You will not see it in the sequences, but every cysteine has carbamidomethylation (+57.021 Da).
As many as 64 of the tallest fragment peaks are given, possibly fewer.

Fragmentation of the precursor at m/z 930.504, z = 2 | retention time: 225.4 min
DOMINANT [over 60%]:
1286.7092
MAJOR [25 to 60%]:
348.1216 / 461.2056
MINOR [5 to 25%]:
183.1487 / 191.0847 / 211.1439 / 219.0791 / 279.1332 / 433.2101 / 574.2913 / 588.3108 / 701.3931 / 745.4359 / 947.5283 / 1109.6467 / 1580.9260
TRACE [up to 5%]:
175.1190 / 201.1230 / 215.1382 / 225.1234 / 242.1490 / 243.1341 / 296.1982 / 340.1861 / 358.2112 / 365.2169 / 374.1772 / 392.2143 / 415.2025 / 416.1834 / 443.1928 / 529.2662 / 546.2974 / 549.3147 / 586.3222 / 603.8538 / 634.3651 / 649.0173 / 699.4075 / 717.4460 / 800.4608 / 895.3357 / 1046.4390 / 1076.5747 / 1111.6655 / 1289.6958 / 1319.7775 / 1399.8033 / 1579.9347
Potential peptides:
1. SMELIPIEFVLPTSQR (prob. 99%)
PTMs: none; Elemental formula: C84H138N20O25S; Matched intensity: 77%; Cleavages seen: 10 of 15; From protein: Phosphatidylinositol 4,5-bisphosphate 3-kinase catalytic subunit gamma isoform (PIK3CG, P48736); Location: 34-49; Neutral mass: 1858.993 Da; Residues the ladder does not order: S1-M2, P6-I7, P12-Q15
Identified fragments: y1 (175.1190), y5 (588.3108), y6 (701.3931), y7 (800.4608), y8 (947.5283), y9 (1076.5747), y11 (1286.7092), y12 (1399.8033), b2 (219.0791), b3 (348.1216), b4 (461.2056), b5 (574.2913), y10-H2O²⁺ (586.3222), b4-H2O (443.1928), a2 (191.0847), a4 (433.2101), a5 (546.2974), internal IP-CO (183.1487), internal IP (211.1439), internal EL-CO (215.1382), internal EL-H2O (225.1234), internal EL (243.1341), internal PIE (340.1861), internal MEL (374.1772), internal PIEFVL (699.4075)

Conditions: The specimen is from Homo sapiens. Conditions of this sample: material: peripheral blood mononuclear cell nuclear extract; treatment: none (nuclear proteome); extract: nuclear extract, FASP digest; method: label-free, SAX fractionation; fraction: SAX pH 5. The fragments were produced by HCD.